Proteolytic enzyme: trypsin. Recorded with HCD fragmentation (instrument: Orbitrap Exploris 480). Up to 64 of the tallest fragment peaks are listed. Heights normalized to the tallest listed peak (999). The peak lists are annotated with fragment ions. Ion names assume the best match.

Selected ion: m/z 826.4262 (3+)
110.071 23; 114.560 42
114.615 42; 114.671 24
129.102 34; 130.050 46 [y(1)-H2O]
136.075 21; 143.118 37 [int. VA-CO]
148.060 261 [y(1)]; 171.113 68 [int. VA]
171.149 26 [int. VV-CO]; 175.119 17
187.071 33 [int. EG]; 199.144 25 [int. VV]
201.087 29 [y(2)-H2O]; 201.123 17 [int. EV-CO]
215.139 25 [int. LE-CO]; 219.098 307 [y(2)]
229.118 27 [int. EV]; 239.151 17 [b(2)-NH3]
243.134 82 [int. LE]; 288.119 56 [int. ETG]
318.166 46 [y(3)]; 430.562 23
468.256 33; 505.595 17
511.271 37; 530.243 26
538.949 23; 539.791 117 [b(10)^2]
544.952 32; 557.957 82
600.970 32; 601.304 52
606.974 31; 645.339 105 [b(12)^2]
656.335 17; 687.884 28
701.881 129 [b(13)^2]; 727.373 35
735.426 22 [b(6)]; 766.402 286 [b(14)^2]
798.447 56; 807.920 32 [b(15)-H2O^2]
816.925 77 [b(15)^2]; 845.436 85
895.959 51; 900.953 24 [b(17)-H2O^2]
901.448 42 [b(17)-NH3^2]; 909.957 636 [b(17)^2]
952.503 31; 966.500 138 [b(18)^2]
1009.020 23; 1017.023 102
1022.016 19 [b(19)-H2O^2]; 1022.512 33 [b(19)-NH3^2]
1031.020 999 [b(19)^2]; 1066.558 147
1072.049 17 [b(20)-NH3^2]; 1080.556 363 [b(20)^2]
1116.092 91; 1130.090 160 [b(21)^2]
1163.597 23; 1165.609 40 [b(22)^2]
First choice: VRPRPEGATNPNLETGEIEVVAE
Reliability: near certain
Theoretical neutral mass: 2476.2558 Da
Explained intensity: 77%
Bonds covered: 12 of 22
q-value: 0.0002
Measured neutral mass: 2476.257 Da